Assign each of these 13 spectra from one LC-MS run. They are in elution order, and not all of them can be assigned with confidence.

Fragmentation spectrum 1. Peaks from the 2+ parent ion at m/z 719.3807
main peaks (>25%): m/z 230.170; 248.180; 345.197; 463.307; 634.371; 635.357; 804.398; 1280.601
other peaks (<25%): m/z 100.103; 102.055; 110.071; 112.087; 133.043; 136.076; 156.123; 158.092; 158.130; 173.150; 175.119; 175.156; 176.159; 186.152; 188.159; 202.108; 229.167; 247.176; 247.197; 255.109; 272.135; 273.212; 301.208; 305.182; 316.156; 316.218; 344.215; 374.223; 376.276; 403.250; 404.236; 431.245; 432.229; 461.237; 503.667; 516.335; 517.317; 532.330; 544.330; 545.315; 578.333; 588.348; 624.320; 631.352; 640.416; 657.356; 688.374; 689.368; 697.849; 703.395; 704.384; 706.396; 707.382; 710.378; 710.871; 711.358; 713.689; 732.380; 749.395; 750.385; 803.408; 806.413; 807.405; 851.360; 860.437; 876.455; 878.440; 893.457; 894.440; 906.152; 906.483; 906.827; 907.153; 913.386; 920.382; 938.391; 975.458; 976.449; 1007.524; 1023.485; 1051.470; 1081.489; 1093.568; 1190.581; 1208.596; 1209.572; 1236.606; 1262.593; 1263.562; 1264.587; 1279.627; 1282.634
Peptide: (+229.16)-NSLSGDGN(+0.98)SK(+229.16)
Probability: 99%
Competing matches: none close
Observed mass: 1436.747 Da
Assigned peaks: 376.276 y(1), 463.307 y(2), 578.333 y(3), 635.357 y(4), 750.385 y(5), 807.405 y(6), 894.440 y(7), 1007.524 y(8), 344.215 b(1), 431.245 b(2), 544.330 b(3), 688.374 b(5), 803.408 b(6), 860.437 b(7), 975.458 b(8), 732.380 y(5)-18, 316.218 a(1), 403.250 a(2), 516.335 a(3), 710.378 precursor-18(2+), 710.871 precursor-17(2+), 230.170 intact tag

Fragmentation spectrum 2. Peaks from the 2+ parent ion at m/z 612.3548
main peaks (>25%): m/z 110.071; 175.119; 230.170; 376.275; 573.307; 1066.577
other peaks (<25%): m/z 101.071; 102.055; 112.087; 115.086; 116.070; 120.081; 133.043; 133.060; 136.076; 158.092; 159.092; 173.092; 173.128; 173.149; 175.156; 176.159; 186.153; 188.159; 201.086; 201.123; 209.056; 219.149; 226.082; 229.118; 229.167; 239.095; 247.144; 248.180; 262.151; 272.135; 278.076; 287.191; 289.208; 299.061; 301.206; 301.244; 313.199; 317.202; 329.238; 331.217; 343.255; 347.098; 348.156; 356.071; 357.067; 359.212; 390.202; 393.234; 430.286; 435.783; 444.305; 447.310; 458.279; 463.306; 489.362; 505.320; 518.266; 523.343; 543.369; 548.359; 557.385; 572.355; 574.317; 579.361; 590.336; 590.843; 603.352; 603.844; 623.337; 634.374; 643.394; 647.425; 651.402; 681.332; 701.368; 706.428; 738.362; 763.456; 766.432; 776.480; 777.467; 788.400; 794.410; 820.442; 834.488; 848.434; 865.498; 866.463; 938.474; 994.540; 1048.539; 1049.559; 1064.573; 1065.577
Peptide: (+229.16)-TLVYGATNR
Probability: 40%
Competing matches: other, probability 60%
Observed mass: 1222.695 Da
Assigned peaks: 175.119 y(1), 390.202 y(3), 518.266 y(5), 681.332 y(6), 331.217 b(1), 444.305 b(2), 543.369 b(3), 706.428 b(4), 763.456 b(5), 834.488 b(6), 158.092 y(1)-17, 272.135 y(2)-17, 603.352 precursor-18(2+), 603.844 precursor-17(2+), 112.087 imm R-17, 136.076 imm Y, 230.170 intact tag

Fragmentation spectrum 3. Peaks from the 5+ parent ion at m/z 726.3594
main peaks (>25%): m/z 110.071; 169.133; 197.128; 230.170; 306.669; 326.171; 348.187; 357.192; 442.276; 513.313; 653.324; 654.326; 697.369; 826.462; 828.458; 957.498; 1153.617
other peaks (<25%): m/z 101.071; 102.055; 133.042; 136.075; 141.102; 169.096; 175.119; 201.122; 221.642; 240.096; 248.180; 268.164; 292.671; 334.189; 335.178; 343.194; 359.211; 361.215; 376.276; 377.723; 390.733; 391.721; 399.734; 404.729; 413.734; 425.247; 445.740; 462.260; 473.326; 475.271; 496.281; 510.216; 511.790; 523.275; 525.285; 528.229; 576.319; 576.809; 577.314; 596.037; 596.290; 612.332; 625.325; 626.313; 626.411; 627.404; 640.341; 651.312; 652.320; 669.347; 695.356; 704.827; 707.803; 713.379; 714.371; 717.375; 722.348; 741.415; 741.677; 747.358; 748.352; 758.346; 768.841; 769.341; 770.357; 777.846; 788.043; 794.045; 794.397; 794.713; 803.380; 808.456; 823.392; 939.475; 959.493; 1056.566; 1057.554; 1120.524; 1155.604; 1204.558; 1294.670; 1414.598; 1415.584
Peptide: (+229.16)-SGTHTLPVEQGDMQGHFSM(+15.99)SVPVESDIAPVAR picked at isotope +3
Probability: 45%
Competing matches: (+229.16)-SGTHTLPVEQGDM(+15.99)QGHFSMSVPVESDIAPVAR picked at isotope +3, probability 40%; (+229.16)-SGTHTLPVEQGDMQGH(+15.99)FSMSVPVESDIAPVAR picked at isotope +3, probability 10%
Protein match: Alpha-2-macroglobulin (A2M, Q7SIH1) | Location: 508-539 | Protein's organism: Bos taurus | Observed mass: 3626.761 Da (M+3 peak)
Assigned peaks (best match): 175.119 y(1), 442.276 y(4), 221.642 y(4)(2+), 513.313 y(5), 828.458 y(8), 957.498 y(9), 1056.566 y(10), 1153.617 y(11), 577.314 y(11)(2+), 475.271 b(3), 612.332 b(4), 306.669 b(4)(2+), 713.379 b(5), 357.192 b(5)(2+), 826.462 b(6), 413.734 b(6)(2+), 462.260 b(7)(2+), 511.790 b(8)(2+), 576.319 b(9)(2+), 640.341 b(10)(2+), 425.247 y(4)-17, 496.281 y(5)-17, 348.187 b(5)-18(2+), 808.456 b(6)-18, 404.729 b(6)-18(2+), 722.348 precursor-17(5+), 141.102 int. AP-28, 169.096 int. AP, 169.133 int. PV-28, 197.128 int. PV, 268.164 int. APV, 326.171 int. PVE, 528.229 int. PVESD, 101.071 imm Q, 102.055 imm E, 110.071 imm H, 230.170 intact tag

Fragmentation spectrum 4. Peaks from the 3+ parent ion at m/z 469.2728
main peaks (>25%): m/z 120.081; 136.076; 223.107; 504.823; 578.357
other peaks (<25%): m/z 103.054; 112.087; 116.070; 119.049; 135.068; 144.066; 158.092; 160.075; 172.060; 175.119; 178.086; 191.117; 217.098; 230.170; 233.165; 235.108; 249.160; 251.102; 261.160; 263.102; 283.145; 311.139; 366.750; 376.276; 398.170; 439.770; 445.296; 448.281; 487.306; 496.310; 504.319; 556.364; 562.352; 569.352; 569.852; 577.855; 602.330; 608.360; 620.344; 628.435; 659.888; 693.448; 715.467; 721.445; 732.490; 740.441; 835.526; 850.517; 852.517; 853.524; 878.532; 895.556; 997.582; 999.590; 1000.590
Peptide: SYFLYSK(+229.16)LR
Probability: 99%
Competing matches: none close
Observed mass: 1404.797 Da
Assigned peaks: 175.119 y(1), 732.490 y(4), 366.750 y(4)(2+), 895.556 y(5), 448.281 y(5)(2+), 504.823 y(6)(2+), 578.357 y(7)(2+), 659.888 y(8)(2+), 251.102 b(2), 398.170 b(3), 158.092 y(1)-17, 628.435 y(3)-17, 715.467 y(4)-17, 878.532 y(5)-17, 439.770 y(5)-17(2+), 496.310 y(6)-17(2+), 569.352 y(7)-18(2+), 223.107 a(2), 233.165 int. FL-28, 261.160 int. FL, 283.145 int. YF-28, 311.139 int. YF, 445.296 int. SK(+229.16), 608.360 int. YSK(+229.16), 721.445 int. LYSK(+229.16), 112.087 imm R-17, 120.081 imm F, 136.076 imm Y, 230.170 intact tag

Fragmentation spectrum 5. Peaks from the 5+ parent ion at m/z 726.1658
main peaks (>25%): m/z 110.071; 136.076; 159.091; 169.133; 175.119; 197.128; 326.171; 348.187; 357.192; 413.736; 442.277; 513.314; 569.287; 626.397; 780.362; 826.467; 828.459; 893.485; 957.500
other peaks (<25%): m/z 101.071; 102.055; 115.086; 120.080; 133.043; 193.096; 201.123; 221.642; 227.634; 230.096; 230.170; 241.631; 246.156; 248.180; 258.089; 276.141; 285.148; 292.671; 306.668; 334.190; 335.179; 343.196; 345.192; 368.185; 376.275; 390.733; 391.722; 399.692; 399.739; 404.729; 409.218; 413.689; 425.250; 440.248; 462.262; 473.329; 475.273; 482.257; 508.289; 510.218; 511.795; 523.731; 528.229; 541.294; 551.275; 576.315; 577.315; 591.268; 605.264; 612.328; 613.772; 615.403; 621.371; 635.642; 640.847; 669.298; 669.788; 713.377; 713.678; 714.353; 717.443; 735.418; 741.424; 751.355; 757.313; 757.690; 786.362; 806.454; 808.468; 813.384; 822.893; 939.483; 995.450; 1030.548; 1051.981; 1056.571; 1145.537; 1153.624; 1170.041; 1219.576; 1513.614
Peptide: (+229.16)-SGTHTLPVEQGDMQGHFSM(+15.99)SVPVESDIAPVAR picked at isotope +2
Probability: 40%
Competing matches: (+229.16)-SGTHTLPVEQGDM(+15.99)QGHFSMSVPVESDIAPVAR picked at isotope +2, probability 35%; (+229.16)-SGTHTLPVEQGDMQGH(+15.99)FSMSVPVESDIAPVAR picked at isotope +2, probability 10%; other, probability 15%
Protein match: Alpha-2-macroglobulin (A2M, Q7SIH1) | Location: 508-539 | Protein's organism: Bos taurus | Observed mass: 3625.793 Da (M+2 peak)
Assigned peaks (best match): 175.119 y(1), 246.156 y(2), 442.277 y(4), 221.642 y(4)(2+), 513.314 y(5), 626.397 y(6), 741.424 y(7), 828.459 y(8), 957.500 y(9), 1056.571 y(10), 1153.624 y(11), 577.315 y(11)(2+), 475.273 b(3), 612.328 b(4), 306.668 b(4)(2+), 713.377 b(5), 357.192 b(5)(2+), 826.467 b(6), 413.736 b(6)(2+), 462.262 b(7)(2+), 511.795 b(8)(2+), 576.315 b(9)(2+), 635.642 b(16)(3+), 713.678 b(18)(3+), 425.250 y(4)-17, 939.483 y(9)-18, 348.187 b(5)-18(2+), 404.729 b(6)-18(2+), 169.133 int. PV-28, 197.128 int. PV, 326.171 int. PVE, 528.229 int. PVESD, 101.071 imm Q, 102.055 imm E, 110.071 imm H, 120.080 imm F, 230.170 intact tag

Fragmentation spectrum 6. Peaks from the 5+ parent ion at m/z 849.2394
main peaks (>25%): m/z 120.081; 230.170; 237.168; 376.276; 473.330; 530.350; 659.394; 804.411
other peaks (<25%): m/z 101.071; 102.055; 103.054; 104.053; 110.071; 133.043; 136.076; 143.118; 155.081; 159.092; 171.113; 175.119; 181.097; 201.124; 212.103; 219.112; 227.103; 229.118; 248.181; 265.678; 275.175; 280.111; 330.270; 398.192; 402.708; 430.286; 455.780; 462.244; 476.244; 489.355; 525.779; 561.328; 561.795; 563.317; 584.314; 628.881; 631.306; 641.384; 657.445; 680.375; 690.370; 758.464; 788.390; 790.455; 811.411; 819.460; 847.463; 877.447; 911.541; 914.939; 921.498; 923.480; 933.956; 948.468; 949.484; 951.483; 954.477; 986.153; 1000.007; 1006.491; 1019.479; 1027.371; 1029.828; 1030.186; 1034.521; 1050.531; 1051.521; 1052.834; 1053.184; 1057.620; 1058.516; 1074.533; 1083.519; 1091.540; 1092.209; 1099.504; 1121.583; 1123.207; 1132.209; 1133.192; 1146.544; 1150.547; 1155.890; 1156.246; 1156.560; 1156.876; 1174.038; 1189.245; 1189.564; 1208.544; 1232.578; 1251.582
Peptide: (+229.16)-TVM(+15.99)ENFVAFVDK(+229.16)C(+57.02)C(+57.02)AADDK(+229.16)EAC(+57.02)FAVEGPK(+229.16) picked at isotope +1
Probability: 35%
Competing matches: (+229.16)-TVMENFVAFVDK(+229.16)C(+57.02)C(+57.02)AADDK(+229.16)EAC(+57.02)FAVEGP(+15.99)K(+229.16) picked at isotope +1, probability 30%; other, probability 35%
Observed mass: 4241.161 Da (M+1 peak)
Assigned peaks (best match): 376.276 y(1), 473.330 y(2), 237.168 y(2)(2+), 530.350 y(3), 265.678 y(3)(2+), 659.394 y(4), 758.464 y(5), 847.463 y(11)(2+), 1092.209 y(23)(3+), 430.286 b(2), 641.384 y(4)-18, 1000.007 b(13)-17(2+), 102.055 imm E, 104.053 imm M, 120.081 imm F, 133.043 imm C(cam), 230.170 intact tag

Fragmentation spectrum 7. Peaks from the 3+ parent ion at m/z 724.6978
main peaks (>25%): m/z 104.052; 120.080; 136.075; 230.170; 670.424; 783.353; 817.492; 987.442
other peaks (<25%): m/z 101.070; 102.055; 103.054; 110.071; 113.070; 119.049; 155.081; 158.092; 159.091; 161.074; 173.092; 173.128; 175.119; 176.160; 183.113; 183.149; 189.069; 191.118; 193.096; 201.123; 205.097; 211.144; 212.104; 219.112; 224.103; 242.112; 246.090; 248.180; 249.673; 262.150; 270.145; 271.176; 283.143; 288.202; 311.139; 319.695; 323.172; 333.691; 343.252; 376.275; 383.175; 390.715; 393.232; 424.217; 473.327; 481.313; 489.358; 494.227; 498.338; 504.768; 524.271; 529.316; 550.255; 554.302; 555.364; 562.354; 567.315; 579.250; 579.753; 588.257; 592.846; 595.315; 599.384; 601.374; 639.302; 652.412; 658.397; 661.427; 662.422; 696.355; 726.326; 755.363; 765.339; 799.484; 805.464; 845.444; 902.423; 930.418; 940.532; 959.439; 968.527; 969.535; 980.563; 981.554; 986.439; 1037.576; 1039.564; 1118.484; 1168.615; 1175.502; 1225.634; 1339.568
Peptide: (+229.16)-YMDSGFGM(+15.99)GYFATPLIR picked at isotope +1
Probability: 90%
Competing matches: none close
Observed mass: 2171.072 Da (M+1 peak)
Assigned peaks: 175.119 y(1), 288.202 y(2), 498.338 y(4), 249.673 y(4)(2+), 599.384 y(5), 670.424 y(6), 817.492 y(7), 980.563 y(8), 1037.576 y(9), 393.232 b(1), 524.271 b(2), 639.302 b(3), 726.326 b(4), 783.353 b(5), 930.418 b(6), 987.442 b(7), 158.092 y(1)-17, 271.176 y(2)-17, 481.313 y(4)-17, 652.412 y(6)-18, 799.484 y(7)-18, 765.339 b(5)-18, 755.363 a(5), 902.423 a(6), 155.081 int. AT-18, 173.092 int. AT, 183.149 int. PL-28, 191.118 int. FA-28, 205.097 int. GF, 211.144 int. PL, 219.112 int. FA, 270.145 int. ATP, 283.143 int. YF-28, 311.139 int. YF, 104.052 imm M, 120.080 imm F, 136.075 imm Y, 230.170 intact tag

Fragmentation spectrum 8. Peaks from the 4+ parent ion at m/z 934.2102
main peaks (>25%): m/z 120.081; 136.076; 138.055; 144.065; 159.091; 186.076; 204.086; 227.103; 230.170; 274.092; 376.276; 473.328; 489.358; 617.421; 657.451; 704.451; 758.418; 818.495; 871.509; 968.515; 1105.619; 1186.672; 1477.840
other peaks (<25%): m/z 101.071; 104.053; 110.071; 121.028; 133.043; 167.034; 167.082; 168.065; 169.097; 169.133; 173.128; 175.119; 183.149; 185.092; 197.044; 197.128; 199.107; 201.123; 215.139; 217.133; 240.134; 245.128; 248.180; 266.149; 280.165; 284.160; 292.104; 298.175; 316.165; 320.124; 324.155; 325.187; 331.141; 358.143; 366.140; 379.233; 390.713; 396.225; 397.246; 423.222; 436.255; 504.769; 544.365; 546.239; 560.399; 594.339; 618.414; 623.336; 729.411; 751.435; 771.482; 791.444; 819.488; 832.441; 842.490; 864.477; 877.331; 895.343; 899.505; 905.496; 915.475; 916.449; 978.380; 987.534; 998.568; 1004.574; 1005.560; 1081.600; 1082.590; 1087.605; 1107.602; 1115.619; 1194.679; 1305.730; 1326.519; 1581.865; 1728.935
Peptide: C(+57.02)GDTSSSTVTLGC(+57.02)LVSSYMPEPVTVTWNSGALK(+229.16)
Probability: 90%
Competing matches: none close
Protein match: Ig-like domain-containing protein (A0A3Q1LPG0) | Location: 16-48 | Protein's organism: Bos taurus | Observed mass: 3732.812 Da
Assigned peaks: 376.276 y(1), 489.358 y(2), 560.399 y(3), 617.421 y(4), 704.451 y(5), 818.495 y(6), 1004.574 y(7), 1105.619 y(8), 1305.730 y(10), 751.435 y(12)(2+), 864.477 y(14)(2+), 895.343 b(9), 1326.519 b(13), 987.534 y(7)-17, 1087.605 y(8)-18, 1186.672 y(9)-18, 594.339 y(9)-17(2+), 877.331 b(9)-18, 978.380 b(10)-18, 133.043 a(1), 280.165 int. PVT-18, 298.175 int. PVT, 324.155 int. PEP, 331.141 int. LGC(+57.02), 358.143 int. MPE, 397.246 int. PVTV, 423.222 int. PEPV, 623.336 int. PEPVTV, 104.053 imm M, 136.076 imm Y, 159.091 imm W, 230.170 intact tag

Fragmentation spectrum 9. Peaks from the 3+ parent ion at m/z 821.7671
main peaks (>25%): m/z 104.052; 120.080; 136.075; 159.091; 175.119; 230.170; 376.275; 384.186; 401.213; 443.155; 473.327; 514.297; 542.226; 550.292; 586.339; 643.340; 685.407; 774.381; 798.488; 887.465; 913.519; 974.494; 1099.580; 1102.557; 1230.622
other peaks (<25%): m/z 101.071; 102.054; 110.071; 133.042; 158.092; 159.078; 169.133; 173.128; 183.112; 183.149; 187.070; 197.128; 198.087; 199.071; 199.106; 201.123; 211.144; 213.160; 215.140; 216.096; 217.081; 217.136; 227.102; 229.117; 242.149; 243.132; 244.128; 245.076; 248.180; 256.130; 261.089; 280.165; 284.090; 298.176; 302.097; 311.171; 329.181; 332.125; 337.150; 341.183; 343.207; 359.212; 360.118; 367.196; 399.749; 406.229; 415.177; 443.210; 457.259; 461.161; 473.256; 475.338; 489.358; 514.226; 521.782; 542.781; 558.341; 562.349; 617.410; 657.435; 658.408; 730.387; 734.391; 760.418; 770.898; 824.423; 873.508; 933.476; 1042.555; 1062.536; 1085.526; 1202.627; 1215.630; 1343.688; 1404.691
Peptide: (+229.16)-ENIVLDEGM(+15.99)LQSLMELPER picked at isotope +2
Probability: 90%
Competing matches: none close
Protein match: Complement component 8, alpha polypeptide (C8A, Q2KIH5) | Location: 309-327 | Protein's organism: Bos taurus | Observed mass: 2462.279 Da (M+2 peak)
Assigned peaks: 175.119 y(1), 401.213 y(3), 514.297 y(4), 643.340 y(5), 774.381 y(6), 887.465 y(7), 974.494 y(8), 1102.557 y(9), 1215.630 y(10), 359.212 b(1), 473.256 b(2), 586.339 b(3), 685.407 b(4), 798.488 b(5), 913.519 b(6), 1042.555 b(7), 1099.580 b(8), 158.092 y(1)-17, 384.186 y(3)-17, 1085.526 y(9)-17, 542.781 y(9)-18(2+), 558.341 a(3), 159.078 int. EG-28, 173.128 int. SL-28, 183.112 int. SL-18, 183.149 int. LP-28, 187.070 int. EG, 198.087 int. QS-18, 199.106 int. PE-28, 201.123 int. SL, 211.144 int. LP, 213.160 int. IV, 215.140 int. EL-28, 216.096 int. QS, 217.081 int. DE-28, 227.102 int. PE, 229.117 int. LD, 242.149 int. LQ, 243.132 int. EL, 245.076 int. DE, 261.089 int. ME, 284.090 int. DEG-18, 302.097 int. DEG, 311.171 int. LQS-18, 329.181 int. LQS, 101.071 imm Q, 102.054 imm E, 104.052 imm M, 230.170 intact tag

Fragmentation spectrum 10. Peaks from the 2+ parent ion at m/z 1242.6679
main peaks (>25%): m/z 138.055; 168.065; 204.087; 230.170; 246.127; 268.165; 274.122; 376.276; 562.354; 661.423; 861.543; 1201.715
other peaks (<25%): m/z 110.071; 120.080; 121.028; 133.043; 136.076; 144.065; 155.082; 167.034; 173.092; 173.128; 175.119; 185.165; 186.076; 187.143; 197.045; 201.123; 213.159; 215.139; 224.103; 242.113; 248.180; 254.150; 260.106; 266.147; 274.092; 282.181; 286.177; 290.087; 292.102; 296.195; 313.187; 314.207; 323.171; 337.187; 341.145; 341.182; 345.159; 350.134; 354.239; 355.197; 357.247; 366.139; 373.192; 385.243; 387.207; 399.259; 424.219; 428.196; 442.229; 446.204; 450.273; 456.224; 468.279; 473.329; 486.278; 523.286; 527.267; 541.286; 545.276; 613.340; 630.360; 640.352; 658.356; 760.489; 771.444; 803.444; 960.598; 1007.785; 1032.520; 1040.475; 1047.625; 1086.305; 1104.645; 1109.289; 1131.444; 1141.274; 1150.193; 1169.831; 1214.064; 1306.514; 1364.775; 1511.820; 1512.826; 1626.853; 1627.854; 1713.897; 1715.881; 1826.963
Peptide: ATLVC(+57.02)LISDFYPGSVTVVWK(+229.16)
Probability: 99%
Competing matches: none close
Observed mass: 2483.321 Da
Assigned peaks: 376.276 y(1), 562.354 y(2), 661.423 y(3), 760.489 y(4), 861.543 y(5), 960.598 y(6), 1047.625 y(7), 1104.645 y(8), 1201.715 y(9), 1364.775 y(10), 1511.820 y(11), 1626.853 y(12), 1713.897 y(13), 1826.963 y(14), 173.092 b(2), 286.177 b(3), 385.243 b(4), 545.276 b(5), 658.356 b(6), 771.444 b(7), 155.082 b(2)-18, 268.165 b(3)-18, 527.267 b(5)-18, 640.352 b(6)-18, 357.247 a(4), 630.360 a(6), 173.128 int. IS-28, 185.165 int. LV-28, 187.143 int. TL-28, 201.123 int. IS, 213.159 int. LV, 215.139 int. TL, 224.103 int. PGS-18, 242.113 int. PGS, 246.127 int. C(+57.02)L-28, 260.106 int. VC(+57.02), 274.122 int. C(+57.02)L, 296.195 int. TLV-18, 314.207 int. TLV, 341.182 int. PGSV, 350.134 int. SDF, 373.192 int. LVC(+57.02), 387.207 int. C(+57.02)LI, 399.259 int. VTVV, 442.229 int. PGSVT, 120.080 imm F, 133.043 imm C(cam), 136.076 imm Y, 230.170 intact tag, 1512.826 y(11) M+1, 1627.854 y(12) M+1

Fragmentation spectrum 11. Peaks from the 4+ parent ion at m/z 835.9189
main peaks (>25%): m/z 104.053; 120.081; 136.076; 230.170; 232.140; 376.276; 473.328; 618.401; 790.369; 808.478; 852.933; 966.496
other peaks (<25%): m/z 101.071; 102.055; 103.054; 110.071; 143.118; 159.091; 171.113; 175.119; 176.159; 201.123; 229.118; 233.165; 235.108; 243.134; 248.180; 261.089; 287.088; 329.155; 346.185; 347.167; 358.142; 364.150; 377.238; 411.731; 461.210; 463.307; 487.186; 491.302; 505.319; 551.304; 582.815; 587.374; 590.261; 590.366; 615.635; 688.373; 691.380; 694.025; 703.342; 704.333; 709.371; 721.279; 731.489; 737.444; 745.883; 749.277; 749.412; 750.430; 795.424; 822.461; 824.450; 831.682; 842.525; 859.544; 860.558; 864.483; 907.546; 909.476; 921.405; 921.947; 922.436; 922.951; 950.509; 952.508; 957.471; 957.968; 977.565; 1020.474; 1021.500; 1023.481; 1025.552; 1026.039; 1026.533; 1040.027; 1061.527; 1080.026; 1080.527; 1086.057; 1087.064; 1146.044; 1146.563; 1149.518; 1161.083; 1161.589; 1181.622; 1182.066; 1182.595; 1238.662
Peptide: (+229.16)-FPLYNLGFGHDVDLNFLEVMSLENN(+0.98)GR
Probability: 90%
Competing matches: (+229.16)-FPLYNLGFGHDVDLNFLEVMSLEN(+0.98)NGR, probability 10%
Protein match: Inter-alpha-trypsin inhibitor heavy chain H1 (ITIH1, Q0VCM5) | Location: 423-449 | Protein's organism: Bos taurus | Observed mass: 3339.646 Da
Assigned peaks (best match): 175.119 y(1), 232.140 y(2), 347.167 y(3), 461.210 y(4), 590.261 y(5), 703.342 y(6), 790.369 y(7), 921.405 y(8), 1020.474 y(9), 1149.518 y(10), 377.238 b(1), 587.374 b(3), 750.430 b(4), 864.483 b(5), 977.565 b(6), 1238.662 b(9), 688.373 b(10)(2+), 745.883 b(11)(2+), 795.424 b(12)(2+), 852.933 b(13)(2+), 909.476 b(14)(2+), 966.496 b(15)(2+), 1040.027 b(16)(2+), 1161.083 b(18)(2+), 329.155 y(3)-18, 143.118 int. LG-28, 171.113 int. LG, 201.123 int. SL, 229.118 int. DL, 243.134 int. LE, 102.055 imm E, 104.053 imm M, 110.071 imm H, 120.081 imm F, 136.076 imm Y, 230.170 intact tag, 1161.589 b(18)(2+) M+1

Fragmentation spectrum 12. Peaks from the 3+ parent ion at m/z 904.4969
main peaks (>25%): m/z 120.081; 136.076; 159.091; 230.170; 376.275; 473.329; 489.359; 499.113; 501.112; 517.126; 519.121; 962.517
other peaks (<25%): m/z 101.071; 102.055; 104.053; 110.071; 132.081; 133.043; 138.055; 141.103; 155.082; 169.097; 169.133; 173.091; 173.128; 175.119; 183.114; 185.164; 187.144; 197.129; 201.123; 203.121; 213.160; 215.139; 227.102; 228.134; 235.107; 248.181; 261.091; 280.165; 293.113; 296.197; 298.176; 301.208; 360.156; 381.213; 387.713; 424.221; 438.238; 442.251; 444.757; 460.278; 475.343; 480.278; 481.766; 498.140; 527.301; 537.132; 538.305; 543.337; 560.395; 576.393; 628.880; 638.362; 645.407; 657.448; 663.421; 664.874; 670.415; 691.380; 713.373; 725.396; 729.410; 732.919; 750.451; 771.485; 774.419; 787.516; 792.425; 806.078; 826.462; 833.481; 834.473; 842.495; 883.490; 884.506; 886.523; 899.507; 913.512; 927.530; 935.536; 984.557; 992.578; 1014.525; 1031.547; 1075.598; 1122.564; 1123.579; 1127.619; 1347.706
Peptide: (+229.16)-VMP(+15.99)LYELVTATDFAYSSTVK(+229.16) picked at isotope +2
Probability: 45%
Competing matches: (+229.16)-VM(+15.99)PLYELVTATDFAYSSTVK(+229.16) picked at isotope +2, probability 25%; other, probability 30%
Observed mass: 2710.469 Da (M+2 peak)
Assigned peaks (best match): 376.275 y(1), 475.343 y(2), 576.393 y(3), 663.421 y(4), 750.451 y(5), 913.512 y(6), 984.557 y(7), 1347.706 y(10), 460.278 b(2), 645.407 y(4)-18, 102.055 imm E, 104.053 imm M, 120.081 imm F, 136.076 imm Y, 230.170 intact tag

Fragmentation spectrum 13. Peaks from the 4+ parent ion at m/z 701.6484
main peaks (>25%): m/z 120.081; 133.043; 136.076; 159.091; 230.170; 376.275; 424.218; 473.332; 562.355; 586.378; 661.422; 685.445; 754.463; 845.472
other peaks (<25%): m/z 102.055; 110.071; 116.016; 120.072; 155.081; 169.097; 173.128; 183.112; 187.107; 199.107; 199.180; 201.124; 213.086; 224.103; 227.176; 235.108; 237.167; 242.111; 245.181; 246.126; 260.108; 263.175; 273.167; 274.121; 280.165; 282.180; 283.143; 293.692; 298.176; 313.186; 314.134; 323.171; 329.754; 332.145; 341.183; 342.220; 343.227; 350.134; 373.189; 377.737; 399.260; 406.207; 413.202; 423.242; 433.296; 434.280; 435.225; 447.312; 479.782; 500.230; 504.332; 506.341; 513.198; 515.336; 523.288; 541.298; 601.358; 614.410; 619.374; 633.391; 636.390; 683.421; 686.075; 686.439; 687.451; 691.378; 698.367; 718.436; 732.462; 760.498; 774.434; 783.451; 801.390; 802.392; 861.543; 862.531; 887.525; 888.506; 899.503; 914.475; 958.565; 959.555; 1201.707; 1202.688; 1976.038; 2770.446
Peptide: (+229.16)-VNTIPGFDGVVK(+229.16)DADEAVRIAR picked at isotope +3
Probability: 35%
Competing matches: other, probability 65%
Observed mass: 2802.564 Da (M+3 peak)
Assigned peaks: 515.336 y(4), 614.410 y(5), 685.445 y(6), 343.227 y(6)(2+), 754.463 b(5), 958.565 b(7), 342.220 y(3)-17, 102.055 imm E, 120.081 imm F, 230.170 intact tag

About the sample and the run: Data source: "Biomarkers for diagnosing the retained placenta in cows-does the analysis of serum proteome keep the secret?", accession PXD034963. The sample material stems from Bos taurus. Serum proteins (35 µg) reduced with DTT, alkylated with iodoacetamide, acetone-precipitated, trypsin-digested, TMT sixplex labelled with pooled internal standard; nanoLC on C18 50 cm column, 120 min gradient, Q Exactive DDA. Experimental condition: material: serum; time: 12-24 h after calving; mixed groups: retained placenta and physiologic puerperium samples plus pooled internal standard. Protein cleavage by trypsin. Measured on Q Exactive.